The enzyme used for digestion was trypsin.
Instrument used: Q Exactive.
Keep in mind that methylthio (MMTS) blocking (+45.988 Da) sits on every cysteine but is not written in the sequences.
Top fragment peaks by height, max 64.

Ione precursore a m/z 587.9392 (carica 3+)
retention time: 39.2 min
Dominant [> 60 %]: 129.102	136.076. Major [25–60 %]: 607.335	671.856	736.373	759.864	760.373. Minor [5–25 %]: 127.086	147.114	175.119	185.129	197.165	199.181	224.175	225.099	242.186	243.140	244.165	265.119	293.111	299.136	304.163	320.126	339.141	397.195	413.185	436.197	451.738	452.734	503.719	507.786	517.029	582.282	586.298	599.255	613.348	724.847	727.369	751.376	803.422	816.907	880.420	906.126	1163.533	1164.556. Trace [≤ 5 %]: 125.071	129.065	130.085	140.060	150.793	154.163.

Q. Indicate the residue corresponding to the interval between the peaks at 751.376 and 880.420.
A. Observed 129.044, residue mass 129.043, matched to glutamate (E).

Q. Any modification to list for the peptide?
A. None.

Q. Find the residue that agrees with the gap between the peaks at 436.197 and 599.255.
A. It works out to 163.058, which fits tyrosine (Y) (residue mass 163.063).

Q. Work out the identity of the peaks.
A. 129.102 y1-H2O, 130.085 y1-NH3, 136.076 imm Y, 147.114 y1, 225.099 b2, 299.136 internal SNP, 339.141 b3, 413.185 internal PWE, 436.197 b4, 582.282 y9 2+, 599.255 b5, 751.376 y6, 880.420 y7, 1163.533 y9

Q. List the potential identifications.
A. HSNPYPWEEFRDGK (0.99)